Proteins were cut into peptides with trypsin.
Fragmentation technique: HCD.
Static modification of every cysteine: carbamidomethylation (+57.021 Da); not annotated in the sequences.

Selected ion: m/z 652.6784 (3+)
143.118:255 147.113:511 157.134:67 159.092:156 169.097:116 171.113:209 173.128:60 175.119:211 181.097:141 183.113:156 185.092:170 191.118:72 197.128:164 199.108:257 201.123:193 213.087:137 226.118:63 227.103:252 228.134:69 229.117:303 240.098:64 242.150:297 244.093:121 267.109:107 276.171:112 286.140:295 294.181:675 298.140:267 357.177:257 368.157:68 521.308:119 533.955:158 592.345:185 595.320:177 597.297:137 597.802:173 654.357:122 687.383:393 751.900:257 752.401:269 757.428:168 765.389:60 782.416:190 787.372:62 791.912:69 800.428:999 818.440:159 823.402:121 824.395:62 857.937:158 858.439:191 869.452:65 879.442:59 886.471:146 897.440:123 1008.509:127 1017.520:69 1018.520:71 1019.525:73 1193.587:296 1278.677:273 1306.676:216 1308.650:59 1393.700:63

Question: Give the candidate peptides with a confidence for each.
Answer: AGLDPEALSRQPEAGGIFK (99%)

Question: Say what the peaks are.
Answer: 147.113: y1, 228.134: internal-GGI, 242.150: b3, 276.171: y2-H2O, 286.140: internal-GLD, 294.181: y2, 298.140: internal-PEA, 357.177: b4, 521.308: y5, 592.345: y6, 595.320: y11++, 654.357: internal-PEALSR, 687.383: y13++, 751.900: y14++, 752.401: y14++ 13C, 791.912: y15-NH3++, 800.428: y15++, 818.440: y8, 857.937: y16++, 858.439: y16++ 13C

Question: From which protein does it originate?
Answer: Regucalcin (RGN, A0A9L0TQU8), residues 292 to 310.

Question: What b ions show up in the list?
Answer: b3 and b4.

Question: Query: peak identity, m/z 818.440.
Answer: It is y8 at m/z 818.440: the last 8 residues (PEAGGIFK), charge 1+.

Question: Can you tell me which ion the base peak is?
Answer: The identity of the m/z 800.428 peak is y15++: the last 15 residues (PEALSRQPEAGGIFK), charge 2+.